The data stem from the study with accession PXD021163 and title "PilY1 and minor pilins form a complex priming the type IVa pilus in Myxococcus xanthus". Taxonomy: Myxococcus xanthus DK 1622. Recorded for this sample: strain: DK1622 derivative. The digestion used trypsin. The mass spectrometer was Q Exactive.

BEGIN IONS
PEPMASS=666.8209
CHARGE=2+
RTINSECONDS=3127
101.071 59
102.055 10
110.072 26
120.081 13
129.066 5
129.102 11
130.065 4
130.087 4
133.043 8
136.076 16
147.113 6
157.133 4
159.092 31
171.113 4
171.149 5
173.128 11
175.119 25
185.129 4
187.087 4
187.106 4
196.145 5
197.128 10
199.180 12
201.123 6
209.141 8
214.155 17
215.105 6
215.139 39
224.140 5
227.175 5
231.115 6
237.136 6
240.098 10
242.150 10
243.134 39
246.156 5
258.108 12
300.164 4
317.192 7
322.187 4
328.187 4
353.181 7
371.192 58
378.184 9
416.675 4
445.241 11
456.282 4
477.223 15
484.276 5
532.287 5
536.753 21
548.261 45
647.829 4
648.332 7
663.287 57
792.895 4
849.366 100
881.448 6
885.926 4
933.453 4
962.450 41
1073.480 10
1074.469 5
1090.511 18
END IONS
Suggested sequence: LEQLWDAC[+57.0215]AAR (99%)
Mods: carbamidomethylation on C8
Formula: C57H89N17O18S
Calculated mass: 1331.6292 Da
Precursor error: -1.5 ppm
Intensity explained: 72%
Cleavages seen: 9 of 10
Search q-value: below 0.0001
Labelled peaks: 849.366 (y7+) | 101.071 (imm(Q)) | 371.192 (b3+) | 663.287 (y6+) | 548.261 (y5+) | 962.450 (y8+) | 243.134 (b2+) | 215.139 (a2+) | 159.092 (imm(W)) | 175.119 (y1+) | 536.753 (y9-H2O++) | 1090.511 (y9+) | 214.155 (QL-CO internal) | 477.223 (y4+) | 258.108 (EQ internal) | 242.150 (QL internal) | 1073.480 (y9-NH3+) | 102.055 (imm(E)) | 240.098 (EQ-H2O internal) | 133.043 (imm(C(cam))) | 317.192 (y3+) | 353.181 (b3-H2O+) | 484.276 (b4+) | 246.156 (y2+) | 300.164 (y3-NH3+) | 416.675 (y7-NH3++) | 456.282 (a4+)